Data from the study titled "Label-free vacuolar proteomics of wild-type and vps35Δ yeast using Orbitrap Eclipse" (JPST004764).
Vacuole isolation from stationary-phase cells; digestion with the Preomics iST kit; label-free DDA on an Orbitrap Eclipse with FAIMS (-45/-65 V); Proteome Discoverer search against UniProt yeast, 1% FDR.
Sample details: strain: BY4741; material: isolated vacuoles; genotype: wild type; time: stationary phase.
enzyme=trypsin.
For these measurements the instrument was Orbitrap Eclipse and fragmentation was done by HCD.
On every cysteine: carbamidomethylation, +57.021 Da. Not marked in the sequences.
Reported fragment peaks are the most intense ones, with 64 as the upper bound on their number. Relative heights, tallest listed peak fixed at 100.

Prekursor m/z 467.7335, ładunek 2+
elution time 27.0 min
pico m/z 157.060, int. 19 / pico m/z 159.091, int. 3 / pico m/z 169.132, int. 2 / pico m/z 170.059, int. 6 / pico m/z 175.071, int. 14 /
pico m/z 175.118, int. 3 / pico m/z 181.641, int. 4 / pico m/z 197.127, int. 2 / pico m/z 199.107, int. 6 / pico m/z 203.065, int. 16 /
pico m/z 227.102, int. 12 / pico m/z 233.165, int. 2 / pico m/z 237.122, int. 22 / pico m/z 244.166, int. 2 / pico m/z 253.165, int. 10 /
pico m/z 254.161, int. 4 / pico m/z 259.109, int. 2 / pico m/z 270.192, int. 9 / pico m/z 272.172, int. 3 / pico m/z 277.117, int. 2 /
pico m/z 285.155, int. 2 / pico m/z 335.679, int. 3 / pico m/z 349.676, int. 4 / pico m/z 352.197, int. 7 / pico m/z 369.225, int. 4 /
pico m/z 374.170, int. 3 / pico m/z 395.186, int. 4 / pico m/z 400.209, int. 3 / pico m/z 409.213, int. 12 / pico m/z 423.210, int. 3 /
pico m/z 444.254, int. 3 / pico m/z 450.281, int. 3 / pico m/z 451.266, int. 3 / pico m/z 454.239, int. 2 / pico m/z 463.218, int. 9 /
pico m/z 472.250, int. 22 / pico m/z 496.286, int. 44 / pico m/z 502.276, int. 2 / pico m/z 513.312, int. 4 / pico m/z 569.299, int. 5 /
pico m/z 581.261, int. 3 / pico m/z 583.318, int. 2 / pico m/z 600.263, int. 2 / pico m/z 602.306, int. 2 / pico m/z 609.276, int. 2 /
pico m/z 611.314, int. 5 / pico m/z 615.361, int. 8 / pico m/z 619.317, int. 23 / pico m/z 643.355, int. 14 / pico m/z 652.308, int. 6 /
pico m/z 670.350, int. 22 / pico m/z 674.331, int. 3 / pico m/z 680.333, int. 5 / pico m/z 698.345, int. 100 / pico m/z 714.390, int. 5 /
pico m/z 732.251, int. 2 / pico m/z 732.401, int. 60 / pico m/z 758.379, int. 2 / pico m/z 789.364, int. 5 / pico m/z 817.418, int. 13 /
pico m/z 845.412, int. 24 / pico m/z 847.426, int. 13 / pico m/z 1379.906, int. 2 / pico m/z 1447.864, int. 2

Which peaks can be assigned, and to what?
y2 +FA = 237.122, y4 +PE = 463.218, y5 +R = 619.317, y6 +L = 732.401, y7 +D = 847.426, b2 +SD = 203.065, b4 +LR = 472.250, b5 +P = 569.299, b5++ = 285.155, b6 +E = 698.345, b6++ = 349.676, b7 +F = 845.412, b7++ = 423.210, y6-H2O = 714.390, b4-H2O = 454.239, b6-H2O = 680.333, a2 = 175.071, a4 = 444.254, a6 = 670.350, a7 = 817.418, internal-PE-CO = 199.107, internal-PE = 227.102, internal-RP = 254.161, internal-EF-H2O = 259.109, internal-LR = 270.192, internal-EF = 277.117, internal-PEF = 374.170, internal-LRPE = 496.286

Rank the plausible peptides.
{"SDLRPEFA": "99%"}

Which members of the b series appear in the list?
b2, b4, b5, b6 and b7.